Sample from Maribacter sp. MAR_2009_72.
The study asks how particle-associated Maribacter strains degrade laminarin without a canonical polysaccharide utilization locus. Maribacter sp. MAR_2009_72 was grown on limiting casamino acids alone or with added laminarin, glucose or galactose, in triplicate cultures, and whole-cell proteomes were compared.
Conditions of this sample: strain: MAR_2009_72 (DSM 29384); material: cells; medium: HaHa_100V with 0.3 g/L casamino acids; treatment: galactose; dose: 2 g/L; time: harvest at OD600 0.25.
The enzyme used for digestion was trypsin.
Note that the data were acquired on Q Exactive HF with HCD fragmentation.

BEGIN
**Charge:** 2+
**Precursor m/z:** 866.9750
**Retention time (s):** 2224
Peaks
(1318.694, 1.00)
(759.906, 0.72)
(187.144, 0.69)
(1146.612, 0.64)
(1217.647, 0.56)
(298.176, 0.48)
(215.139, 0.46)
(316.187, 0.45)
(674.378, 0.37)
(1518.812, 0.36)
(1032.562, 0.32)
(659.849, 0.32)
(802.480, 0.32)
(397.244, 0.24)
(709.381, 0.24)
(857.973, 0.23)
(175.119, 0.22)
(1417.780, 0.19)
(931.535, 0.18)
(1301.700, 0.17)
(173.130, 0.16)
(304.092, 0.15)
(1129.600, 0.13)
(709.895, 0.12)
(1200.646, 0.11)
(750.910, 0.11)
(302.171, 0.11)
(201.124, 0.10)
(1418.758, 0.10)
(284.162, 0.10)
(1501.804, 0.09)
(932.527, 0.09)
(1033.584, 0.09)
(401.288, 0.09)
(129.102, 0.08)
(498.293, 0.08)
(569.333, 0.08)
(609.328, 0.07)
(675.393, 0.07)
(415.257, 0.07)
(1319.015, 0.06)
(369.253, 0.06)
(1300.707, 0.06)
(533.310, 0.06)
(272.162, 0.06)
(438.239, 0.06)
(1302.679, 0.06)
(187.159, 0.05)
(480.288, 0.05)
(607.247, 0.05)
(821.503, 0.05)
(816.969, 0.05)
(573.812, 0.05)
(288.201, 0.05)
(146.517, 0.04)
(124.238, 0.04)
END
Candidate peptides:
1) TITVTANTEKGSELLR	favoured
2) TITVTANTEKGSEILR	outside chance
These differ only by I and L, which have the same mass.
Interpreted peaks under the best match: y12 = 1318.694, y14(2+) = 759.906, a2 = 187.144, y10 = 1146.612, y11 = 1217.647, b3-H2O = 298.176, b2 = 215.139, b3 = 316.187, y6 = 674.378, y14 = 1518.812, y9 = 1032.562, y12(2+) = 659.849, y7 = 802.480, b4-H2O = 397.244, y13(2+) = 709.381, parent-H2O(2+) = 857.973, y1 = 175.119, y13 = 1417.780, y8 = 931.535, internal-TV-CO = 173.130, y10-NH3 = 1129.600, y14-H2O(2+) = 750.910, internal-TVT = 302.171, internal-TV = 201.124, internal-TVT-H2O = 284.162, y14-NH3 = 1501.804, y3 = 401.288, b5-H2O = 498.293, b6-H2O = 569.333, y11(2+) = 609.328, b4 = 415.257, y12-H2O = 1300.707, internal-VTA = 272.162, y10(2+) = 573.812, y2 = 288.201